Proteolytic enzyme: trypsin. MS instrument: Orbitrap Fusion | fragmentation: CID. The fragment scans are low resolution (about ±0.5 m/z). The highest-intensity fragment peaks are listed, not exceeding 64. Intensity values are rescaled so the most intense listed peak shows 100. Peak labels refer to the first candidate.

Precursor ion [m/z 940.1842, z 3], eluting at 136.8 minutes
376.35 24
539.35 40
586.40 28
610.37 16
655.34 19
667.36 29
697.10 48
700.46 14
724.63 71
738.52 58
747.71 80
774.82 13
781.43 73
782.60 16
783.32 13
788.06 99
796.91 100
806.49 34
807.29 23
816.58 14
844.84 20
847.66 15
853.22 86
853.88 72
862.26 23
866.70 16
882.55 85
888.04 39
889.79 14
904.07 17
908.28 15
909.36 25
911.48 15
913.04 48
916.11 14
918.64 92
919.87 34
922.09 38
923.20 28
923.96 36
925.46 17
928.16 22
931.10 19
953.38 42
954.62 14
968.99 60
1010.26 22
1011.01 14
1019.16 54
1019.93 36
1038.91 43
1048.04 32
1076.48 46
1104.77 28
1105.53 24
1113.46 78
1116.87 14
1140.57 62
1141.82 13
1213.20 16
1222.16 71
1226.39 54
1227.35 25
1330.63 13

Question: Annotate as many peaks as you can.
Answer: y1+ 376.35; y2+ 539.35; y3+ 610.37; y4+ 667.36; b8++ 697.10; y5+ 724.63; b9++ 747.71; y6+ 781.43; y6+ isotope 782.60; b10++ 796.91; b3+ 816.58; b11++ 853.88; y7+ 882.55; y8+ 953.38; b13++ 968.99; b15++ 1048.04; b16++ 1076.48; y9+ 1113.46; b18++ 1140.57; b19-H2O++ 1213.20; b19++ 1222.16

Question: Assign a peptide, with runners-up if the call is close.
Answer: [TMT6plex]-DK[TMT6plex]NFSTLQTVLC[Carbamidomethyl]ATGGGAYK[TMT6plex]
ID confidence: 99%
Alternatives: none in contention

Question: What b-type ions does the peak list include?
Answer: b3, b8, b9, b10, b11, b13, b15, b16, b18 and b19.

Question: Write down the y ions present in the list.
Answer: y1, y2, y3, y4, y5, y6, y7, y8 and y9.

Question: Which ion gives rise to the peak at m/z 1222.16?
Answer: mz=1222.16; ion=b19++; description=the first 19 residues (DKNFSTLQTVLCATGGGAY), charge 2+

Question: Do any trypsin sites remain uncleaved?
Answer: Missed cleavage count: 1; located after K2.